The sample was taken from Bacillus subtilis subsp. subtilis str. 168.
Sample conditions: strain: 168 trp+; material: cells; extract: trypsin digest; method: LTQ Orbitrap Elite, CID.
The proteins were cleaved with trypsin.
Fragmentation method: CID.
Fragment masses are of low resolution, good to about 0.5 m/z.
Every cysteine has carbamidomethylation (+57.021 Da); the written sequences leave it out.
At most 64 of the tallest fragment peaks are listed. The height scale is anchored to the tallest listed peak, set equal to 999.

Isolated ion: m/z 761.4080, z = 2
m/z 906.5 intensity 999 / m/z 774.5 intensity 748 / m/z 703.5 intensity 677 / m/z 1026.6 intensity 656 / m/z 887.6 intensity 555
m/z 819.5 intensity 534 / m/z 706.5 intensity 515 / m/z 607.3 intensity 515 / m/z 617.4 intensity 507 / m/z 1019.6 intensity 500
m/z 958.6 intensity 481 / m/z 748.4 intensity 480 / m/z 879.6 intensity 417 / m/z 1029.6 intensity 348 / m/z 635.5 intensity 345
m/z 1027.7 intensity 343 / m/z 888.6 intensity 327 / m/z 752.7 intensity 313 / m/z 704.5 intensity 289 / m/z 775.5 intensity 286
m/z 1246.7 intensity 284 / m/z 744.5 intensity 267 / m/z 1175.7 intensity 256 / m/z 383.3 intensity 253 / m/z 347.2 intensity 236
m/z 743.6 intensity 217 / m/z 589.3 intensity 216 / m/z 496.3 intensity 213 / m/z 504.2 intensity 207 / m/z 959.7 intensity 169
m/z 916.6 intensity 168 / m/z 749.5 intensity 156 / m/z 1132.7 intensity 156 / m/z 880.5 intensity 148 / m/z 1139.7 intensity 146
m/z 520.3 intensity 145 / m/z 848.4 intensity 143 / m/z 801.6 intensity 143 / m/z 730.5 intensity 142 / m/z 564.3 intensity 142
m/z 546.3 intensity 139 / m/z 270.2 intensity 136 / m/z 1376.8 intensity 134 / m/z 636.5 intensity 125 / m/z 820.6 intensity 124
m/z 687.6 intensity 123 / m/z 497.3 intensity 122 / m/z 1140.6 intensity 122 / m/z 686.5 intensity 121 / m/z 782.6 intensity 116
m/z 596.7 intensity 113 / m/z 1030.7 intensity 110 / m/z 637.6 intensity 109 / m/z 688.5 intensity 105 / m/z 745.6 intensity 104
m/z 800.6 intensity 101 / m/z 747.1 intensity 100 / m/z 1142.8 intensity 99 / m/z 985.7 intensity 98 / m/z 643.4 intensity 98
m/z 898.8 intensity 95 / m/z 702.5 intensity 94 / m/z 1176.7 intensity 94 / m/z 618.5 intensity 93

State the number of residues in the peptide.
The peptide has 14 residues.

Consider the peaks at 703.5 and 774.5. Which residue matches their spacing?
Subtraction gives 71.0, which matches the residue mass of alanine (A) (71.0).

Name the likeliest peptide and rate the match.
1. TFMLAAIANELAEK (good, 90%)

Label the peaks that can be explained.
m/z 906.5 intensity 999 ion none / m/z 774.5 intensity 748 ion y7 / m/z 703.5 intensity 677 ion y6 / m/z 1026.6 intensity 656 ion none / m/z 887.6 intensity 555 ion y8
m/z 819.5 intensity 534 ion b8 / m/z 706.5 intensity 515 ion none / m/z 607.3 intensity 515 ion none / m/z 617.4 intensity 507 ion b6-H2O / m/z 1019.6 intensity 500 ion none
m/z 958.6 intensity 481 ion y9 / m/z 748.4 intensity 480 ion b7 / m/z 879.6 intensity 417 ion none / m/z 1029.6 intensity 348 ion y10 / m/z 635.5 intensity 345 ion b6
m/z 1027.7 intensity 343 ion none / m/z 888.6 intensity 327 ion y8 M+1 / m/z 752.7 intensity 313 ion precursor-H2O^2 / m/z 704.5 intensity 289 ion y6 M+1 / m/z 775.5 intensity 286 ion y7 M+1
m/z 1246.7 intensity 284 ion b12 / m/z 744.5 intensity 267 ion none / m/z 1175.7 intensity 256 ion b11 / m/z 383.3 intensity 253 ion none / m/z 347.2 intensity 236 ion y3
m/z 743.6 intensity 217 ion none / m/z 589.3 intensity 216 ion y5 / m/z 496.3 intensity 213 ion none / m/z 504.2 intensity 207 ion none / m/z 959.7 intensity 169 ion y9 M+1
m/z 916.6 intensity 168 ion none / m/z 749.5 intensity 156 ion b7 M+1 / m/z 1132.7 intensity 156 ion none / m/z 880.5 intensity 148 ion none / m/z 1139.7 intensity 146 ion none
m/z 520.3 intensity 145 ion none / m/z 848.4 intensity 143 ion none / m/z 801.6 intensity 143 ion b8-H2O / m/z 730.5 intensity 142 ion b7-H2O / m/z 564.3 intensity 142 ion b5
m/z 546.3 intensity 139 ion b5-H2O / m/z 270.2 intensity 136 ion none / m/z 1376.8 intensity 134 ion none / m/z 636.5 intensity 125 ion b6 M+1 / m/z 820.6 intensity 124 ion b8 M+1
m/z 687.6 intensity 123 ion none / m/z 497.3 intensity 122 ion none / m/z 1140.6 intensity 122 ion none / m/z 686.5 intensity 121 ion y6-NH3 / m/z 782.6 intensity 116 ion none
m/z 596.7 intensity 113 ion none / m/z 1030.7 intensity 110 ion y10 M+1 / m/z 637.6 intensity 109 ion none / m/z 688.5 intensity 105 ion none / m/z 745.6 intensity 104 ion none
m/z 800.6 intensity 101 ion none / m/z 747.1 intensity 100 ion none / m/z 1142.8 intensity 99 ion y11 / m/z 985.7 intensity 98 ion none / m/z 643.4 intensity 98 ion none
m/z 898.8 intensity 95 ion none / m/z 702.5 intensity 94 ion none / m/z 1176.7 intensity 94 ion b11 M+1 / m/z 618.5 intensity 93 ion b6-H2O M+1

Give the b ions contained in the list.
b5, b6, b7, b8, b11 and b12.

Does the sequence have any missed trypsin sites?
None.